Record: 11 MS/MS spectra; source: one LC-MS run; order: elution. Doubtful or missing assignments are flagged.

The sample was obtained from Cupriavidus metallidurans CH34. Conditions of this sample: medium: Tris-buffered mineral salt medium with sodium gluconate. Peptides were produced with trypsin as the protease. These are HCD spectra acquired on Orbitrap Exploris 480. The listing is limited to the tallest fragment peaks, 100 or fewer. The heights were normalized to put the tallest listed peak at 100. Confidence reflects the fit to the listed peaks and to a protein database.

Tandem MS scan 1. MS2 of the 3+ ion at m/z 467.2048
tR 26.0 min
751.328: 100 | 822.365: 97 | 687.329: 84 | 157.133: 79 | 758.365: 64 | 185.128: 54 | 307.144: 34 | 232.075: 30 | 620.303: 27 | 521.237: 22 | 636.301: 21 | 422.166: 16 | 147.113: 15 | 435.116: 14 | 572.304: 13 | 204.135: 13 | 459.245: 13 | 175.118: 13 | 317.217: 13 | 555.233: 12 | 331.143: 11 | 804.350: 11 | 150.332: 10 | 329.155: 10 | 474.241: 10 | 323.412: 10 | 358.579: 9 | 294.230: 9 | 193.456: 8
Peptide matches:
1. AC(cam)VQSSM(ox)VVDC(cam)K (0.99)
Precursor error: -1.1 ppm
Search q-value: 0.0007
Stretches of unproven order: A1-C2, Q4-M7
Annotated peaks: y1 +K = 147.113, y2 +C(cam) = 307.144, y3 +D = 422.166, y4 +V = 521.237, y5 +V = 620.303, b2 +AC(cam) = 232.075, b3 +V = 331.143

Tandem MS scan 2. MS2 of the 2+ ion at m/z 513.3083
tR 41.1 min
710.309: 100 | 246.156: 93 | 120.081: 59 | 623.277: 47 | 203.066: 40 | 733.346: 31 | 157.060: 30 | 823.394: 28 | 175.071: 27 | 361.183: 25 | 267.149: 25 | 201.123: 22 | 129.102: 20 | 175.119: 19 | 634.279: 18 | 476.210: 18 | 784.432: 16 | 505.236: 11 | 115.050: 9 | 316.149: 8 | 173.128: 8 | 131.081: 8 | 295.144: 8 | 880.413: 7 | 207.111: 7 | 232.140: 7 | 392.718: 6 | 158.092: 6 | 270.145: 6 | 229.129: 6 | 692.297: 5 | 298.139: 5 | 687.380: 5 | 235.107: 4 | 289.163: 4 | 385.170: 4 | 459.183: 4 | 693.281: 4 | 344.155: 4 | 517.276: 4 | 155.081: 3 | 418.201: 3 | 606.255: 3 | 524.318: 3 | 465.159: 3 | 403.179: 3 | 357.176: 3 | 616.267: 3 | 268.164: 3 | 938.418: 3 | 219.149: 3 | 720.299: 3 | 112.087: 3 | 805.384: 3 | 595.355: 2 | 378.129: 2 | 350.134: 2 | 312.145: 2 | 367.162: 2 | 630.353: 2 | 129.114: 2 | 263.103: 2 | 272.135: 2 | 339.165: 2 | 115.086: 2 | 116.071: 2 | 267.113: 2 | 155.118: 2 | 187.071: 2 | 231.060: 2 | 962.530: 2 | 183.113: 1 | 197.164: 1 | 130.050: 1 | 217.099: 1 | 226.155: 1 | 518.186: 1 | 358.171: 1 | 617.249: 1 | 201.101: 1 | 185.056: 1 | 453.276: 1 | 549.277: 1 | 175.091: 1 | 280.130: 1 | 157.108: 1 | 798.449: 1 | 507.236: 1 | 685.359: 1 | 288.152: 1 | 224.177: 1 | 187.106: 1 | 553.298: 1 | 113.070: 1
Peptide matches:
1. KLPGLVADGR (0.90)
Precursor error: -0.9 ppm
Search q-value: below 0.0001
Stretches of unproven order: K1-L2, A7-D8
Annotated peaks: y1 +R = 175.119, y2 +G = 232.140, y4 +AD = 418.201, y5 +V = 517.276, y6 +L = 630.353, y7 +G = 687.380, y8 +P = 784.432, y8++ = 392.718, y1-H2O = 157.108, y1-NH3 = 158.092, b2-H2O = 224.177, imm R-NH3 = 112.087, imm R = 129.114
Likely interfering peptide: SDLSFDDAR (2+), giving b2 = 203.066, y2 = 246.156, b3 = 316.149, y3 = 361.183, b4 = 403.179, y4 = 476.210, y5 = 623.277, y6 = 710.309, y7 = 823.394, y8 = 938.418

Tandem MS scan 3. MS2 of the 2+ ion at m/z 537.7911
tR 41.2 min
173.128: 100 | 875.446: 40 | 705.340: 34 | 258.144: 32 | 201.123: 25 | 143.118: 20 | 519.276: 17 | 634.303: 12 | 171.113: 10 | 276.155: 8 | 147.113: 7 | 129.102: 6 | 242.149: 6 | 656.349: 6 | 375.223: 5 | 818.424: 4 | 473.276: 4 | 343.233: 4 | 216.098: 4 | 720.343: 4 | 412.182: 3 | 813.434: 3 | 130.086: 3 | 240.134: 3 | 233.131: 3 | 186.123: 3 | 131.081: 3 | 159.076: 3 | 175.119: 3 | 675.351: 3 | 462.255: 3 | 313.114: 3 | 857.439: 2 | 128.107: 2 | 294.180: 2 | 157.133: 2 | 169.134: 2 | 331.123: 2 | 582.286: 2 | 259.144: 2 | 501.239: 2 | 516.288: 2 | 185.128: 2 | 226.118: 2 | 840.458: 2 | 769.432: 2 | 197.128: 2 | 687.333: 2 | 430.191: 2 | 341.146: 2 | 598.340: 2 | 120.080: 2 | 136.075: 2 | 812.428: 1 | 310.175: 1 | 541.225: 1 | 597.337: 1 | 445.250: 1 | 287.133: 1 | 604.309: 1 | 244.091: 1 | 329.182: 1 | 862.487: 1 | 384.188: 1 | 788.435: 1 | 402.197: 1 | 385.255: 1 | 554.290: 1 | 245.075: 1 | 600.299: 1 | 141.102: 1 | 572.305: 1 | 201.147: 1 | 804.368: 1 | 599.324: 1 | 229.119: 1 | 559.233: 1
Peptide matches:
1. GIALGM(ox)AAAGAR (0.90)
Precursor error: +2.3 ppm
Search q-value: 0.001
Stretches of unproven order: G1-I2, G5-M6, A8-A11
Annotated peaks: y1 +R = 175.119, y5 = 445.250, y6 +A = 516.288, y8 +GM(ox) = 720.343, b2 +GI = 171.113, b3 +A = 242.149, y7-CH4SO = 599.324, y8-CH4SO = 656.349, y9-CH4SO = 769.432, a2 = 143.118

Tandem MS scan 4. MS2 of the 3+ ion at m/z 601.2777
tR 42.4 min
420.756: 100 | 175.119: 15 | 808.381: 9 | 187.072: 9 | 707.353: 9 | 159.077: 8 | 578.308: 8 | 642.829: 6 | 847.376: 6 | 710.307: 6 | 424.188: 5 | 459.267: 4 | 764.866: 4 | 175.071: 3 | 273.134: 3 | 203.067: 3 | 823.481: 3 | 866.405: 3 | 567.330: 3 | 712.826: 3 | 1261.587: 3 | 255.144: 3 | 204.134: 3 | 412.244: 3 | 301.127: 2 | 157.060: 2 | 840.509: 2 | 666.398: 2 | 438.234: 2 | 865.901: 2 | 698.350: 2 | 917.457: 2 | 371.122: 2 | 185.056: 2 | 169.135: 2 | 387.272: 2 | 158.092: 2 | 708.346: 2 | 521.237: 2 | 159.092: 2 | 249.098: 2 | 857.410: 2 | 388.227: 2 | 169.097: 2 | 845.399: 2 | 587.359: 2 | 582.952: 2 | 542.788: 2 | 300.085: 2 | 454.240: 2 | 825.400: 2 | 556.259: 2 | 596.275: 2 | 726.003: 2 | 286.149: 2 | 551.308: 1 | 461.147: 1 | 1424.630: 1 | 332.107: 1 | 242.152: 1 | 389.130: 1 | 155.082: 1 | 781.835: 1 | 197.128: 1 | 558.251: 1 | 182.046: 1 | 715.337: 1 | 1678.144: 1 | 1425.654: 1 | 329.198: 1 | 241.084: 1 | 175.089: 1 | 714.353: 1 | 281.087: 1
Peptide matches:
1. ADSDEEAEDPRAELVR (0.99)
Precursor error: -0.7 ppm
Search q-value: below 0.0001
Stretches of unproven order: E8-D9, P10-R11, A12-E13, L14-V15
Annotated peaks: y1 +R = 175.119, y3 +LV = 387.272, y5 +AE = 587.359, y7 +PR = 840.509, y7++ = 420.756, y9++ +ED = 542.788, y10++ +A = 578.308, y11++ +E = 642.829, y12++ +E = 707.353, y13++ +D = 764.866, y14++ +S = 808.381, y15++ +D = 865.901, b2 +AD = 187.072, b4 +SD = 389.130, y1-NH3 = 158.092, y7-NH3 = 823.481, y7-NH3++ = 412.244, y12-H2O++ = 698.350, b4-H2O = 371.122, a2 = 159.077, internal DS-CO = 175.071, internal DS-H2O = 185.056, internal DS = 203.067, internal SDE = 332.107, internal PRAE = 454.240, internal PRAELV = 666.398, y15++ isotope = 866.405

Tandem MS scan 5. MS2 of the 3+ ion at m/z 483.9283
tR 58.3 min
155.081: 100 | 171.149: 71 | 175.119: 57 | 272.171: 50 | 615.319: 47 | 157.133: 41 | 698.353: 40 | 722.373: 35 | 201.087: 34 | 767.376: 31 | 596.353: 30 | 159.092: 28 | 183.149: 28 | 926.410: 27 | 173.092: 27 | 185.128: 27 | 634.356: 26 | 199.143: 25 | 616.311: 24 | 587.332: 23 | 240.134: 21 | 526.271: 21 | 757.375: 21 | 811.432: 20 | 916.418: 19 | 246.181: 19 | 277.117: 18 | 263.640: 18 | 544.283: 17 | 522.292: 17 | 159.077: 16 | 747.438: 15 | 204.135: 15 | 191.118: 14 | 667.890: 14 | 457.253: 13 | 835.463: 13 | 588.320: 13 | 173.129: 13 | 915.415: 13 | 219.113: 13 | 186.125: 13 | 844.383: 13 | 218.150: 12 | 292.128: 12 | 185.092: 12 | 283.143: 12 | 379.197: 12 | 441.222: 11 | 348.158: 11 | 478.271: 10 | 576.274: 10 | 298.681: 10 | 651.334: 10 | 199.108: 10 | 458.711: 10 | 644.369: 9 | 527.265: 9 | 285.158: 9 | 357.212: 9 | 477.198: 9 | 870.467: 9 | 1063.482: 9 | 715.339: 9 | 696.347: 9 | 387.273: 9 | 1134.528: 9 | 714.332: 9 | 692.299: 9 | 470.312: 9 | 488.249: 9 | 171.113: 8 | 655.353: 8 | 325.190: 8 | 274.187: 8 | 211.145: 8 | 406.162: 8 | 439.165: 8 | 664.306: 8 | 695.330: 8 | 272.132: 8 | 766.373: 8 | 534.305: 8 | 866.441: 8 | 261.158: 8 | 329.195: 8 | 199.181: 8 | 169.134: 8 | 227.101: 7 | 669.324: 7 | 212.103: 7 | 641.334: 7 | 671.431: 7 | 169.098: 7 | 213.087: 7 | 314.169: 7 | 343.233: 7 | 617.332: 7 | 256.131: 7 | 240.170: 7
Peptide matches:
1. RATQSAIAEFEVK (0.90)
Precursor error: +0.5 ppm
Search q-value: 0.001
Stretches of unproven order: R1-T3, F10-E11, V12-K13
Annotated peaks: y2 +VK = 246.181, y4 +FE = 522.292, y5 +E = 651.334, y6 +A = 722.373, y7 +I = 835.463, b3 +RAT = 329.195, b4 +Q = 457.253, b5 +S = 544.283, b6 +A = 615.319, y3-H2O = 357.212, b5-H2O = 526.271, b5-H2O++ = 263.640
Likely interfering peptide: GPLGYAM(ox)IK (2+), giving b2 = 155.081, b4 = 325.190, y4 = 478.271, b5 = 488.249, y5 = 641.334, y6 = 698.353

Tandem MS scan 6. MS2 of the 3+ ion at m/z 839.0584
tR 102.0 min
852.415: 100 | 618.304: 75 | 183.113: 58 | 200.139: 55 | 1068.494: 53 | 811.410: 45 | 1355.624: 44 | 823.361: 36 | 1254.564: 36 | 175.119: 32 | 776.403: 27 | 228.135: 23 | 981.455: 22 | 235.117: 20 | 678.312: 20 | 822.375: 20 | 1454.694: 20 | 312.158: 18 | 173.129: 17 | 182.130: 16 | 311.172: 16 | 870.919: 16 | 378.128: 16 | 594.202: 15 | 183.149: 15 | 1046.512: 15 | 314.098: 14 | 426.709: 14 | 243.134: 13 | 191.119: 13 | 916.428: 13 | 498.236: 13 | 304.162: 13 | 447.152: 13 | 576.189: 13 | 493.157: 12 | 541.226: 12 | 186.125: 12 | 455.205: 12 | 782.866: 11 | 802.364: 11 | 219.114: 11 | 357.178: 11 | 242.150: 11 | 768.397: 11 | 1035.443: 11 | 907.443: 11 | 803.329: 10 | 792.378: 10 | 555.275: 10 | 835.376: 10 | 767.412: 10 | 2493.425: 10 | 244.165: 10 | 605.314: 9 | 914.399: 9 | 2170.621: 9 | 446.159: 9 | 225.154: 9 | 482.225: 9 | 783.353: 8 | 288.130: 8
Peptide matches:
1. QVTNDFDIQVTWSEPHPTMGGR (0.90)
Precursor error: -2.5 ppm
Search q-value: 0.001
Stretches of unproven order: Q1-V2, T3-Q9, P15-H16, P17-G21
Annotated peaks: y1 +R = 175.119, y6 = 618.304, y8 +PH = 852.415, y8++ = 426.709, y9 +E = 981.455, y10 +S = 1068.494, y11 +W = 1254.564, y12 +T = 1355.624, y12++ = 678.312, y13 +V = 1454.694, b2 +QV = 228.135, y8-NH3 = 835.376, y9-H2O++ = 482.225, y14-H2O++ = 782.866, y14-NH3++ = 783.353, b3-H2O = 311.172, b3-NH3 = 312.158, b5-NH3 = 541.226, b7-NH3 = 803.329, a2 = 200.139, internal PH = 235.117, internal IQ = 242.150, internal DIQ = 357.178, internal DFD = 378.128

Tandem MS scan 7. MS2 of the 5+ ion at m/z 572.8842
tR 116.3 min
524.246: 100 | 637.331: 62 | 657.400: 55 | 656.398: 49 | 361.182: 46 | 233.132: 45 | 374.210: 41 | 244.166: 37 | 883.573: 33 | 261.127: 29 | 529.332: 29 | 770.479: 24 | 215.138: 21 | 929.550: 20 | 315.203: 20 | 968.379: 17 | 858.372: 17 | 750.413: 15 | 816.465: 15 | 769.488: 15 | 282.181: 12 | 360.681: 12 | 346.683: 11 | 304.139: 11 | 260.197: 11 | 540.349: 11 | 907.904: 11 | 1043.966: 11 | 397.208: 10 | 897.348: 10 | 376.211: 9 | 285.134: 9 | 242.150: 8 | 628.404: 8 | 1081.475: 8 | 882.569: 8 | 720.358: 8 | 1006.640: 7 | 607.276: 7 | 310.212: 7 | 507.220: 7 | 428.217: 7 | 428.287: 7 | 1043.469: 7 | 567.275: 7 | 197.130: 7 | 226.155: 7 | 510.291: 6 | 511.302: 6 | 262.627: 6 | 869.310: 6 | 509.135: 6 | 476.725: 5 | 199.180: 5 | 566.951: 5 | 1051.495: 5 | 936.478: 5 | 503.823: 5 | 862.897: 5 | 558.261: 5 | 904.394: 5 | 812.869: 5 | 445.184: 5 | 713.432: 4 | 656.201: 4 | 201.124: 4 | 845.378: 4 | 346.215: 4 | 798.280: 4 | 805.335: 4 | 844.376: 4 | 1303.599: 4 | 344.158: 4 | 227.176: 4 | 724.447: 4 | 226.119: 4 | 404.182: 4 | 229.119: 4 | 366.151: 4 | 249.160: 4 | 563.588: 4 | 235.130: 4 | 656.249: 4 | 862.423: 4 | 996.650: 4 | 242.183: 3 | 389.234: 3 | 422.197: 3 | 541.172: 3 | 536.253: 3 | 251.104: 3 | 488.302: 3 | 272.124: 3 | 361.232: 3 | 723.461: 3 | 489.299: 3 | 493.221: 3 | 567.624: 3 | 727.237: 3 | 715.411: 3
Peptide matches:
1. HFHANIYSYVAHDC(cam)VVGDFVTLAPK (0.99)
Precursor error: +1.5 ppm
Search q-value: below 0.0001
Stretches of unproven order: H1-F2, Y7-A11, H12-C14, V16-D18, P24-K25
Annotated peaks: y2 +PK = 244.166, y3 +A = 315.203, y4 +L = 428.287, y5 +T = 529.332, y6 +V = 628.404, b2 +HF = 285.134, b3 +H = 422.197, b4 +A = 493.221, b5 +N = 607.276, b5++ = 304.139, b6 +I = 720.358, b6++ = 360.681, b11 = 1303.599, b14++ +HDC(cam) = 858.372, b15++ +V = 907.904, b18++ +VGD = 1043.469, y2-H2O = 226.155, b3-H2O = 404.182, b8-H2O++ = 476.725, b9-H2O++ = 558.261, b18++ isotope = 1043.966

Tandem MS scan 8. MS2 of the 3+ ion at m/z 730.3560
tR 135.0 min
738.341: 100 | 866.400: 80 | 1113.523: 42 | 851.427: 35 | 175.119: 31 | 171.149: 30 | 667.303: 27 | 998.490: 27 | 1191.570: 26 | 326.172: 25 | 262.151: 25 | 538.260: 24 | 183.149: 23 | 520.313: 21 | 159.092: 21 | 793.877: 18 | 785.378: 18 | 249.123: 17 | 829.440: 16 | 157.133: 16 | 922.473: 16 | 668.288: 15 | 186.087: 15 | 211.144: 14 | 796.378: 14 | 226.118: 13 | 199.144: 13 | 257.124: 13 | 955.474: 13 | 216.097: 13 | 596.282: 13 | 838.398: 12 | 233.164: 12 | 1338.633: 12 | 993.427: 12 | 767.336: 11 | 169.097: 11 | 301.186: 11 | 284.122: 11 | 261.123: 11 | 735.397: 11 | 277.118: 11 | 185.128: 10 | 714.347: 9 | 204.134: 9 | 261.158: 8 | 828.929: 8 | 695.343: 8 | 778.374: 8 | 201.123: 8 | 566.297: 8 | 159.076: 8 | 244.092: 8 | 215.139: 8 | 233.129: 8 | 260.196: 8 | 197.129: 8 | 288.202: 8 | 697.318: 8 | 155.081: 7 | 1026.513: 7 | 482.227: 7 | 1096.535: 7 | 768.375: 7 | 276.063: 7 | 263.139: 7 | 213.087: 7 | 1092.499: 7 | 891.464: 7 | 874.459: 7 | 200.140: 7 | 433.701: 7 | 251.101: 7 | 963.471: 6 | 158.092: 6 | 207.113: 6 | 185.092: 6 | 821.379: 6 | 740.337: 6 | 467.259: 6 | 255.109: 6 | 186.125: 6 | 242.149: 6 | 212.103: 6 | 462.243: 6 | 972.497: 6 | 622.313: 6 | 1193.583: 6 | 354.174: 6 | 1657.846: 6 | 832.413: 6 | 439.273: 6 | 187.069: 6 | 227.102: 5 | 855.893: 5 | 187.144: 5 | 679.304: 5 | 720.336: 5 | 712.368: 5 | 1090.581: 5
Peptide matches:
1. VVETHEGNPLDFIAEFESR (0.99)
Precursor error: +1.1 ppm
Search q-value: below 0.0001
Stretches of unproven order: E3-H5, G7-N8, F16-E17
Annotated peaks: y1 +R = 175.119, y2 +S = 262.151, y4 +FE = 538.260, y5 +E = 667.303, y6 +A = 738.341, y7 +I = 851.427, y8 +F = 998.490, y9 +D = 1113.523, b2 +VV = 199.144, b5 +ETH = 566.297, b6 +E = 695.343, b8 +GN = 866.400, b8++ = 433.701, b9++ +P = 482.227, b11 +LD = 1191.570, b11++ = 596.282, b12 +F = 1338.633, y1-NH3 = 158.092, y4-NH3++ = 261.123, y6-H2O = 720.336, a2 = 171.149, internal IA-CO = 157.133, internal PL-CO = 183.149, internal IA = 185.128, internal PL = 211.144, internal NP = 212.103, internal FI-CO = 233.164, internal EF-CO = 249.123, internal FI = 261.158, internal EF = 277.118, internal PLD = 326.172

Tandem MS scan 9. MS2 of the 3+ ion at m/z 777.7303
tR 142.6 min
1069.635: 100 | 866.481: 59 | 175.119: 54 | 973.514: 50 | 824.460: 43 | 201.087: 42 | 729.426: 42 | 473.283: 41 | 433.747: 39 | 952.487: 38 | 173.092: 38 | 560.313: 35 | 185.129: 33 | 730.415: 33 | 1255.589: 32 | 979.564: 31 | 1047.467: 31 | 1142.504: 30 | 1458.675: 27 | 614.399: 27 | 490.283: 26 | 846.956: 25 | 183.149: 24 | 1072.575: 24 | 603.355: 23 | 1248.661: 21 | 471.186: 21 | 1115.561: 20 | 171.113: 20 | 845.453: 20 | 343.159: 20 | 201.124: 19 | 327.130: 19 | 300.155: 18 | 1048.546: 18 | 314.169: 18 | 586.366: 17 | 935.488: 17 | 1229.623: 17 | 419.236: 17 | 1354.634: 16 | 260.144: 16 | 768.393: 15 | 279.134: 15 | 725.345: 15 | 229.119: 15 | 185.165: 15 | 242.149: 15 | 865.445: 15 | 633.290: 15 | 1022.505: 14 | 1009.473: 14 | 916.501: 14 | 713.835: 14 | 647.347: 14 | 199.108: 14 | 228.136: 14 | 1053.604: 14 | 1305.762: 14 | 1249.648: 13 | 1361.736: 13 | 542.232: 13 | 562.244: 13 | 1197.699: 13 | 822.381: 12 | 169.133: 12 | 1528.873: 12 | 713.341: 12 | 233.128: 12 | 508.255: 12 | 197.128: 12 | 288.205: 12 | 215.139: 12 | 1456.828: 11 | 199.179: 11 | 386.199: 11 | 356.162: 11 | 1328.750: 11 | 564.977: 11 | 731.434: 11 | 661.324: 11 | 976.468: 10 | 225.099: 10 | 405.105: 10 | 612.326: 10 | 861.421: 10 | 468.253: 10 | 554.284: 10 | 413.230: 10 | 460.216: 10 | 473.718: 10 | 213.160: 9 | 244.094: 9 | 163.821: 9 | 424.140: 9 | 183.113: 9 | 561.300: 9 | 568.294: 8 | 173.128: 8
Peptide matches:
1. IADFDALDADLVVGADGIGSQLR (0.98)
Precursor error: -2.7 ppm
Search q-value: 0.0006
Stretches of unproven order: I1-A2, F4-D5, L7-D10, L11-V12, G17-I18, G19-Q21
Annotated peaks: y1 +R = 175.119, y2 +L = 288.205, y5 +GSQ = 560.313, y7 +GI = 730.415, y8 +D = 845.453, y9 +A = 916.501, y10 +G = 973.514, y11 +V = 1072.575, b2 +IA = 185.129, b3 +D = 300.155, b5 +FD = 562.244, b6 +A = 633.290, b10 = 1047.467

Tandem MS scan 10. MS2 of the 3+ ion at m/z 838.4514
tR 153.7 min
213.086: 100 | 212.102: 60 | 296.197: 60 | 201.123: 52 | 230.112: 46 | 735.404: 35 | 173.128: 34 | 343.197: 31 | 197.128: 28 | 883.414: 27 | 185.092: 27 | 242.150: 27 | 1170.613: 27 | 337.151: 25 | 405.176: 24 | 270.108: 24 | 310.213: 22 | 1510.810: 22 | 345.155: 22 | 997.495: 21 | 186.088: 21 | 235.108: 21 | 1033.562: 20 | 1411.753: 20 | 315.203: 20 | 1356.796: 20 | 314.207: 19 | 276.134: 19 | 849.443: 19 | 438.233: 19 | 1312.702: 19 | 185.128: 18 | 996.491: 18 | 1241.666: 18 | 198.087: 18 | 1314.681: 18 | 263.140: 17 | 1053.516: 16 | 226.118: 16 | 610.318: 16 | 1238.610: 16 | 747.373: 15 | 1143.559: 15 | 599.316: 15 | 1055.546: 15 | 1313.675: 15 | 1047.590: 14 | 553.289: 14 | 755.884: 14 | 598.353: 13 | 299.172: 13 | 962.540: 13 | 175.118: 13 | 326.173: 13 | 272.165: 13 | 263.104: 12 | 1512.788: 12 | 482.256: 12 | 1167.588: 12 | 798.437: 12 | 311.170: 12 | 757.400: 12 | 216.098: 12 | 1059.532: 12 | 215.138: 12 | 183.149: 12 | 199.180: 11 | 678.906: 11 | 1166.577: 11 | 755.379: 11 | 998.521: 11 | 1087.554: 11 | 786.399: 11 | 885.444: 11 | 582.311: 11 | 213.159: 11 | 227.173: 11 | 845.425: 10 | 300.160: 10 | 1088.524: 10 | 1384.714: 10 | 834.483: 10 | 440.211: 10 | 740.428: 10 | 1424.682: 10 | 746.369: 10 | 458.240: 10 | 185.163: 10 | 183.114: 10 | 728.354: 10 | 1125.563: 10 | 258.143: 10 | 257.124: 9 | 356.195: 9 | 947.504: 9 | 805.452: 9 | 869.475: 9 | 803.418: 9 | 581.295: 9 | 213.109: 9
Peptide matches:
1. SAPDGYSLLVVVAAHAINPSLYQK (0.90)
Precursor error: -0.1 ppm
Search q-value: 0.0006
Stretches of unproven order: S1-L9, P19-L21, Y22-K24
Annotated peaks: y3 +YQK = 438.233, y6 +PSL = 735.404, y7 +N = 849.443, y8 +I = 962.540, y9 +A = 1033.562, y10 +H = 1170.613, y11 +A = 1241.666, y12 +A = 1312.702, y13 +V = 1411.753, y14 +V = 1510.810, y15++ +V = 805.452, y2-NH3 = 258.143, y5-NH3++ = 311.170

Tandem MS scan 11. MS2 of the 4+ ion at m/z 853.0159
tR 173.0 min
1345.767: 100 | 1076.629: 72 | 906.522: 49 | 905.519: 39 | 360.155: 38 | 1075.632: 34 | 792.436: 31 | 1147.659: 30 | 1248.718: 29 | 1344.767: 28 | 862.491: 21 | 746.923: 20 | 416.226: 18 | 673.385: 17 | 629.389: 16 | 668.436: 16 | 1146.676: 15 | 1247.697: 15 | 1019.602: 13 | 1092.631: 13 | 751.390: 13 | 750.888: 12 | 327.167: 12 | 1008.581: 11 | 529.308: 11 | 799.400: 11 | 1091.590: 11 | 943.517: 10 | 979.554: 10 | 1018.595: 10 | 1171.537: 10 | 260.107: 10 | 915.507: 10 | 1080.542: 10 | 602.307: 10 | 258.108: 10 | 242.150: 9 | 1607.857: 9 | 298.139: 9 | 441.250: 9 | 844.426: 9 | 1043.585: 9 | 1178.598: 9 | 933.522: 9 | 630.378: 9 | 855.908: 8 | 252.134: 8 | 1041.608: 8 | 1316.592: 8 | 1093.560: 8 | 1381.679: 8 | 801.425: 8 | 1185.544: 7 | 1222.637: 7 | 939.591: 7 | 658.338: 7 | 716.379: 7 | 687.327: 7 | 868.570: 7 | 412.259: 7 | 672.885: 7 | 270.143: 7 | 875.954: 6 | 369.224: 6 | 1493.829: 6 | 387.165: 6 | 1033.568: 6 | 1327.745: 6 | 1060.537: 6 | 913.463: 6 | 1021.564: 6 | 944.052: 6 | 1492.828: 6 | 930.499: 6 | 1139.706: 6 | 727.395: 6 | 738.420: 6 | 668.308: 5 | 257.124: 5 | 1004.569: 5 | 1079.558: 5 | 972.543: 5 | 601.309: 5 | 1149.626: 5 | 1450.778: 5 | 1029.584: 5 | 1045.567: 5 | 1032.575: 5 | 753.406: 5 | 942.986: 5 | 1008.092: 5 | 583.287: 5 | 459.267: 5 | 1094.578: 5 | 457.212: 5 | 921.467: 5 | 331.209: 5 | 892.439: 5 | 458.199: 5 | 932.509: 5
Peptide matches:
1. AKPPLPALEGLFGKPTVINNVISLATVPVILAR (0.60)
Annotated peaks: y6 = 668.436, y9 +ATV = 939.591, y11 +SL = 1139.706, b20++ = 1029.584